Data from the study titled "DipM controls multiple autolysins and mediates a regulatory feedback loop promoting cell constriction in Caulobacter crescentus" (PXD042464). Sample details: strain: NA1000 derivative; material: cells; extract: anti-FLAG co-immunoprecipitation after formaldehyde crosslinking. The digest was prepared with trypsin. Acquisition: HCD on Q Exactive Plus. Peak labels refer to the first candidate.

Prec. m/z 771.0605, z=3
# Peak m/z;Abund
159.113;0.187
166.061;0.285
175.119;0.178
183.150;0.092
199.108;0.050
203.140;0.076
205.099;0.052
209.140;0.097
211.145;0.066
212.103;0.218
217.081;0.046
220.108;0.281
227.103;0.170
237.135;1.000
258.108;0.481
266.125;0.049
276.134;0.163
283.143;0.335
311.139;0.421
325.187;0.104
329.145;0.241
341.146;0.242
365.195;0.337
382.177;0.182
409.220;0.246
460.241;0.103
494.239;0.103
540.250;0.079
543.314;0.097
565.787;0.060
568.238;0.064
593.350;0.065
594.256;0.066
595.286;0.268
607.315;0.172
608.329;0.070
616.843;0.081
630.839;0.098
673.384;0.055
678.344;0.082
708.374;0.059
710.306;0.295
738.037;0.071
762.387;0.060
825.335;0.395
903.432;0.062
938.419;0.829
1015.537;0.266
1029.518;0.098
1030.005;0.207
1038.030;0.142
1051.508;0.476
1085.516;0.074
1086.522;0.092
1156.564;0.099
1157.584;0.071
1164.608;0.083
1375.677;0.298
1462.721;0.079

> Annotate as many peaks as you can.
175.119: y1, 409.220: y3, 595.286: y5, 710.306: y6, 825.335: y7, 938.419: y8, 1051.508: y9, 1164.608: y10, 1375.677: y12, 1462.721: y13, 1038.030: y19++, 738.037: y20+++, 237.135: b2, 365.195: b3, 494.239: b4, 607.315: b5, 630.839: b12++, 1029.518: y19-NH3++, 460.241: b9-NH3++, 1015.537: b10-H2O, 565.787: b11-NH3++, 209.140: a2, 212.103: internal PN, 258.108: internal QE, 266.125: internal HQ, 325.187: internal PNI

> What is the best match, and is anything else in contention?
VHQELGGKSPNIILDDADFSR
Confidence: 99%